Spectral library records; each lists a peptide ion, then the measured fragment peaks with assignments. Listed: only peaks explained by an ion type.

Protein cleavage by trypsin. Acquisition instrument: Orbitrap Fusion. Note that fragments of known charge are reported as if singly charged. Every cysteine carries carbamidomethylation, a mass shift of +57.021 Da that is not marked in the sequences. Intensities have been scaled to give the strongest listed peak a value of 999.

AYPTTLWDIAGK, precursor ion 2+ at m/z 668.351
129.102 584 y1-H2O
130.086 271 y1-NH3
136.076 869 immonium Y
147.113 434 y1
159.092 255 immonium W
186.124 220 y2-H2O
187.109 103 y2-NH3
204.134 999 y2
207.113 745 a2
235.108 101 b2
275.172 151 y3
388.256 120 y4
413.241 149 internal PTTL
503.282 131 y5
516.243 56 b5-H2O
551.300 96 y10++
689.362 288 y6
714.341 225 internal PTTLWD
903.490 334 y8
1004.535 243 y9
1101.592 174 y10
ID confidence: almost certain, 99%